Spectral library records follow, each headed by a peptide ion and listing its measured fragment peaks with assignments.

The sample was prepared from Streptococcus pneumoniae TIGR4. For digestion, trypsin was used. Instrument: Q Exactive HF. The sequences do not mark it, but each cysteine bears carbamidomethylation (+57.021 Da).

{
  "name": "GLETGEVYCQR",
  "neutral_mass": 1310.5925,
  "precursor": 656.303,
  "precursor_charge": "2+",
  "peaks": [[102.0559, 29, "imm. E"], [111.6319, 14], [129.1014, 26], [143.1179, 100, "a2+"], [171.1121, 57, "b2+"], [178.0554, 34], [187.1420, 30], [210.0245, 24], [374.2567, 15], [397.1664, 23], [463.2120, 16], [626.2645, 53, "y4+"], [725.3362, 44, "y5+"], [911.3978, 45, "y7+"], [1012.4308, 28]]
}
Certainty: 0.99